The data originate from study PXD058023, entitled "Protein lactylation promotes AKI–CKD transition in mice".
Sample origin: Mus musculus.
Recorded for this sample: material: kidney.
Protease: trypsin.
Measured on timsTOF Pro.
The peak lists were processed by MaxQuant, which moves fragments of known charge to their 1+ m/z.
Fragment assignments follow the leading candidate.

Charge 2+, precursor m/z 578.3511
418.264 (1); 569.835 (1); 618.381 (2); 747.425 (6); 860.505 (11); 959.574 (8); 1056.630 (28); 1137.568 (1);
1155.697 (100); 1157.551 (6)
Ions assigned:
precursor: 1155.70
y(9): 1056.63
y(7): 860.51
y(8): 959.57
y(6): 747.43
y(5): 618.38
y(4): 418.26
precursor-NH3++: 569.84
Putative peptide: VPVLEK(+72.02)TGIK (confidence 0.70) / none of these (confidence 0.30)
Precursor neutral mass: 1154.688 Da